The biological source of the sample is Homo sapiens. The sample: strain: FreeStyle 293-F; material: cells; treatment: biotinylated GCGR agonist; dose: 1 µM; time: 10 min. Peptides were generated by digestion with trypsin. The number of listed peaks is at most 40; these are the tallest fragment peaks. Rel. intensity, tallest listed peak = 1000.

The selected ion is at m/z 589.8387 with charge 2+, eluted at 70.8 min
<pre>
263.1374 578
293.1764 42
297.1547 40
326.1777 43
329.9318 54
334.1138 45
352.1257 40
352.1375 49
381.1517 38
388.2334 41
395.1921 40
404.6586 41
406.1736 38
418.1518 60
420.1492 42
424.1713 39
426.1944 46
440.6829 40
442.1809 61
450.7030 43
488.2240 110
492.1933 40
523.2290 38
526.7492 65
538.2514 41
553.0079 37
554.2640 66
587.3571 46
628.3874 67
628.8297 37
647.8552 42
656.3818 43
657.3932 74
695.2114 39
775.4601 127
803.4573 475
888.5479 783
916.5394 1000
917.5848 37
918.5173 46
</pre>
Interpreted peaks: 263.14 -> y2 +PF; 918.52 -> y8; 293.18 -> b5++; 656.38 -> b6 +A; 803.46 -> b7 +F; 916.54 -> b8 +L; 628.39 -> a6; 775.46 -> a7; 888.55 -> a8
What it could be:
  LFRPAAFLPF | 0.98
Modified residues: none; Chemical formula: C61H87N13O11; Intensity explained: 68%; Backbone bonds with an ion: 5 of 9; From protein: Sideroflexin-4 (SFXN4, Q6P4A7); Taxon: Homo sapiens; Peptide ends: one end was not made by the enzyme; Stretches of unproven order: L1-F2, R3-A5, P9-F10